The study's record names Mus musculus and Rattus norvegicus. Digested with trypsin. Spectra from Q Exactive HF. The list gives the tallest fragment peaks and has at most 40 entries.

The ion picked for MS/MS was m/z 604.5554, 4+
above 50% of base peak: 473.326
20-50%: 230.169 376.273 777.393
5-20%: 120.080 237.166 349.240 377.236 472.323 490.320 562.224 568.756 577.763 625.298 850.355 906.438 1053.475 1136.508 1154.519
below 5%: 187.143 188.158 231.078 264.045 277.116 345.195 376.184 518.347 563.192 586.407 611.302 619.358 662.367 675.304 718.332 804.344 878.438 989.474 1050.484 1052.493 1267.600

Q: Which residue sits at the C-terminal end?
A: K, that is, lysine.

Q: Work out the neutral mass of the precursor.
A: It is 2414.192 Da, since (m/z − 1.00728) × 4 gives that value.

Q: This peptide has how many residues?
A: It has 17 residues.

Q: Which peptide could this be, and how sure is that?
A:
* [+229.1629]-FLDGDEM[+15.9949]TLADC[+45.9877]NLLPK[+229.1629], confident, 99%

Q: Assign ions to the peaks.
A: 376.273 = y1; 473.326 = y2; 237.166 = y2(2+); 586.407 = y3; 377.236 = b1; 490.320 = b2; 662.367 = b4; 777.393 = b5; 906.438 = b6; 1053.475 = b7; 1154.519 = b8; 1267.600 = b9; 989.474 = b7-CH4SO; 1136.508 = b8-H2O; 349.240 = a1; 878.438 = a6; 264.045 = internal C[+45.9877]N; 120.080 = imm F; 230.169 = whole tag

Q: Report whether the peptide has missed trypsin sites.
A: There are none.

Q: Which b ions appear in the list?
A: b1, b2, b4, b5, b6, b7, b8 and b9.

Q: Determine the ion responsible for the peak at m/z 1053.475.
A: The m/z 1053.475 peak is b7, meaning the first 7 residues (FLDGDEM), charge 1+.